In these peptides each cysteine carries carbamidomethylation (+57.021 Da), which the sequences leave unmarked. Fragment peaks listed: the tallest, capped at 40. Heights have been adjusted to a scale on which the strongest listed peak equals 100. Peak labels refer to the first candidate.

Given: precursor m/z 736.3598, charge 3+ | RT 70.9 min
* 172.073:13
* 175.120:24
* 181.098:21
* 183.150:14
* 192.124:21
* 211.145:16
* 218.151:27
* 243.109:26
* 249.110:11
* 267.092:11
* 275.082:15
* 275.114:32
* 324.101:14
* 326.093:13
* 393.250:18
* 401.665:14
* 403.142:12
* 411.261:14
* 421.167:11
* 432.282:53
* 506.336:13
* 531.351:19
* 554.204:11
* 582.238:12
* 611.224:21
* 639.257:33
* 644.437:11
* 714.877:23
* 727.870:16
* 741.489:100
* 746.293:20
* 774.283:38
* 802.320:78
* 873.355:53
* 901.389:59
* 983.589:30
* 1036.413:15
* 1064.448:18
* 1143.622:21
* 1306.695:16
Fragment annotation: 218.151 y2+ +AK; 432.282 y4+ +TI; 531.351 y5+ +V; 644.437 y6+ +L; 741.489 y7+ +P; 983.589 y9+ +NQ; 1143.622 y10+ +C; 1306.695 y11+ +Y; 582.238 b5+; 639.257 b6+ +G; 802.320 b7+ +Y; 401.665 b7++; 901.389 b8+ +V; 1064.448 b9+ +Y; 267.092 b2-H2O+; 183.150 PL-CO internal; 211.145 PL internal; 243.109 NQ internal; 275.082 CN internal; 324.101 YC internal; 403.142 CNQ internal; 411.261 PLVT internal
Match: M(+15.99)HSIN(-17.03)GYVYCNQPLVTIAK
Assignment confidence: 0.70
Other candidates: something unlisted (0.30)

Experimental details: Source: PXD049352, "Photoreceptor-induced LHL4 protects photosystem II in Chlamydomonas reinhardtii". This sample is of Chlamydomonas reinhardtii origin. Mildly lysed cells crosslinked with DMTMM, thylakoids purified and separated by BN-PAGE; LHL4 bands excised, re-crosslinked, in-gel digested; 180 min LC gradient, Orbitrap Exploris 480, stepped HCD, charge 3-8. The protein sample was treated with trypsin for digestion. The data come from Orbitrap Exploris 480.